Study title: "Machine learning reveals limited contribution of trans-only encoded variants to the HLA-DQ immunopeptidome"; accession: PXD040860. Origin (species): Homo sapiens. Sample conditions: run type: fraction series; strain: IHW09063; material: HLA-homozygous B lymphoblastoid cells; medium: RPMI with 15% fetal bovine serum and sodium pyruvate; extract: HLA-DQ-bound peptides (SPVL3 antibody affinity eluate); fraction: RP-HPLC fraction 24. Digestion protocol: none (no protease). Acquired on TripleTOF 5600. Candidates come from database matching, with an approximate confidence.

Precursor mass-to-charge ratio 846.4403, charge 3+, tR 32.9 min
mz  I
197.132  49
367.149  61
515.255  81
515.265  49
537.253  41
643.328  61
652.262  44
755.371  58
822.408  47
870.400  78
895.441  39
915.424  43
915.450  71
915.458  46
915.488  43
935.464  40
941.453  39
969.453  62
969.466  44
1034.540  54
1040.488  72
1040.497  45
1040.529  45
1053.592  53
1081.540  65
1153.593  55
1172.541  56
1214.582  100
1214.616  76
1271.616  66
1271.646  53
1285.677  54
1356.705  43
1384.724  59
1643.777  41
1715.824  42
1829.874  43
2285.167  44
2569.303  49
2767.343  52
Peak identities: 515.255 = b4, 643.328 = b12(2+), 755.371 = y7, 870.400 = y8, 915.450 = b8, 969.466 = y9, 1040.497 = y10, 1081.540 = b10-H2O, 1153.593 = y11, 1214.616 = b11, 1285.677 = b12, 1356.705 = a13, 1384.724 = b13
Proposed sequence: RDKDTELGIADAVIAVDGINHDVT, fairly confident
Formula: C107H177N31O40; Mass error: +8.7 ppm; Protein: Probable carboxypeptidase X1 (CPXM1, Q96SM3); Precursor neutral mass: 2536.299 Da; Order taken from the database: R1-D4, T5-G8, I9-D11, G18-T24